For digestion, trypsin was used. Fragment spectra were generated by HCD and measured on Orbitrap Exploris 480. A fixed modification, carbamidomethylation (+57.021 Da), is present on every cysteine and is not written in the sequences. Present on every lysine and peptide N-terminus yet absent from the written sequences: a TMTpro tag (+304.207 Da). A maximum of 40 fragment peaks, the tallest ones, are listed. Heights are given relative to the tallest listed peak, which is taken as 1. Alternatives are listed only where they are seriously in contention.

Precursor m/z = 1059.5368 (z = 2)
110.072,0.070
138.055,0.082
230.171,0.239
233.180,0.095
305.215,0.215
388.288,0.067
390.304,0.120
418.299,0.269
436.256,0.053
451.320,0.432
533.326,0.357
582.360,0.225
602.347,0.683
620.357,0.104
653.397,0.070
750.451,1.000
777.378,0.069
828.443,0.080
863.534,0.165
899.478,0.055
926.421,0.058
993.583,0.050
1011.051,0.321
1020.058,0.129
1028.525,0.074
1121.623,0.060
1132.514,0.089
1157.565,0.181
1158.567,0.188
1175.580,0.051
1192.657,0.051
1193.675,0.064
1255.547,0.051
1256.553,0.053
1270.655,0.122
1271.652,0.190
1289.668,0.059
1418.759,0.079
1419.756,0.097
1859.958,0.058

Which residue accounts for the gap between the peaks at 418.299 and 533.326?
Observed difference: 115.027. Matching residue: aspartate (D). Residue mass: 115.027.

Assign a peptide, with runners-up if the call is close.
LDS(ph)PEAEELPAMK, 0.99

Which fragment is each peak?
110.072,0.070 n/a
138.055,0.082 n/a
230.171,0.239 n/a
233.180,0.095 n/a
305.215,0.215 cleaved tag
388.288,0.067 n/a
390.304,0.120 a1
418.299,0.269 b1
436.256,0.053 n/a
451.320,0.432 y1
533.326,0.357 b2
582.360,0.225 y2
602.347,0.683 b3-H3PO4
620.357,0.104 n/a
653.397,0.070 y3
750.451,1.000 y4
777.378,0.069 n/a
828.443,0.080 b5-H3PO4
863.534,0.165 y5
899.478,0.055 b6-H3PO4
926.421,0.058 b5
993.583,0.050 n/a
1011.051,0.321 n/a
1020.058,0.129 n/a
1028.525,0.074 b7-H3PO4
1121.623,0.060 y7
1132.514,0.089 n/a
1157.565,0.181 b8-H3PO4
1158.567,0.188 b8-H3PO4 iso1
1175.580,0.051 n/a
1192.657,0.051 y8
1193.675,0.064 n/a
1255.547,0.051 b8
1256.553,0.053 b8 iso1
1270.655,0.122 b9-H3PO4
1271.652,0.190 b9-H3PO4 iso1
1289.668,0.059 n/a
1418.759,0.079 y10
1419.756,0.097 y10 iso1
1859.958,0.058 n/a

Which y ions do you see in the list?
y1, y2, y3, y4, y5, y7, y8 and y10.